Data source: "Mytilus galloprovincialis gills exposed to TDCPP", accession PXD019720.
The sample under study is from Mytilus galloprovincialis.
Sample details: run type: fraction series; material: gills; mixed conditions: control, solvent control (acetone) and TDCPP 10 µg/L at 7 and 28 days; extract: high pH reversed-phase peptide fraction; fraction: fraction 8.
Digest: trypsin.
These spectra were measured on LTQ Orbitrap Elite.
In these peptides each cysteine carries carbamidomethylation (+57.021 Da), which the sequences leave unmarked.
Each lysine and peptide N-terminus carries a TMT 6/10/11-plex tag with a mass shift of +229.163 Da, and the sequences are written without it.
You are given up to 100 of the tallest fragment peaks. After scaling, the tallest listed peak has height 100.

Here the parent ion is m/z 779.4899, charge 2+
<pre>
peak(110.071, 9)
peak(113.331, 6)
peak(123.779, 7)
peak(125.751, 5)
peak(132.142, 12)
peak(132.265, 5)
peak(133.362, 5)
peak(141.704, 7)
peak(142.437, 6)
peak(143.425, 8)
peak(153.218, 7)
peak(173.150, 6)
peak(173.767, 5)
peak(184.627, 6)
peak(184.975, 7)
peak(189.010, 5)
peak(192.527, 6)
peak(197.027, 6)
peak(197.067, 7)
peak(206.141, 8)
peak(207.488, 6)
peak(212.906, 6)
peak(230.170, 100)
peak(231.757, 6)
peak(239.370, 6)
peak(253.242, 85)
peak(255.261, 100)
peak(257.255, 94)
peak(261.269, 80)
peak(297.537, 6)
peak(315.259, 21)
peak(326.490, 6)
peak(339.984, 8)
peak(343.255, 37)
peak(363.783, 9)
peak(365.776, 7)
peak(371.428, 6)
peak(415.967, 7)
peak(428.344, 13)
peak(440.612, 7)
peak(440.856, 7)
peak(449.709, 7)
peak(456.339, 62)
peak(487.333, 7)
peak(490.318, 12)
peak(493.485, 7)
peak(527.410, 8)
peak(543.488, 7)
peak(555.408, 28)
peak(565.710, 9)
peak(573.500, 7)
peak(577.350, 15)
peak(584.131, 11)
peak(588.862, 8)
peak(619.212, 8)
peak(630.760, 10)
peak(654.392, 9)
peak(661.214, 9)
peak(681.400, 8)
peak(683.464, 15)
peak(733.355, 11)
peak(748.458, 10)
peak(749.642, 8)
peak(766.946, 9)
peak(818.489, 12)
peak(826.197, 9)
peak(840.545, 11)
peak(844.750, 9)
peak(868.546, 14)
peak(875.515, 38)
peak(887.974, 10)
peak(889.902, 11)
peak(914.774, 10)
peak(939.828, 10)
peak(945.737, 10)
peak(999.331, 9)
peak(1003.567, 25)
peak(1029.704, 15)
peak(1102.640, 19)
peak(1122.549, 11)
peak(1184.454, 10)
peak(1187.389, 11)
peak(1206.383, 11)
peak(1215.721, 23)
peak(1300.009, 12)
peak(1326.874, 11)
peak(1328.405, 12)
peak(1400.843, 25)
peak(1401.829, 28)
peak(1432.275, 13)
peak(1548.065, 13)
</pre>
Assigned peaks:
- y2, 490.318
- y3, 577.350
- y5, 818.489
- y6, 875.515
- y7, 1003.567
- y8, 1102.640
- y9, 1215.721
- b1, 343.255
- b2, 456.339
- b3, 555.408
- b4, 683.464
- b6, 868.546
- a1, 315.259
- a2, 428.344
- a3, 527.410
- a6, 840.545
- whole tag, 230.170
Peptide matches:
- LLVQGQLSNK: secure, 99%
Calculated monoisotopic mass: 1556.9656 Da
Precursor mass error: -0.2 ppm
Share of listed intensity explained: 32%
Bonds covered: 8 of 9
Precursor neutral mass: 1556.965 Da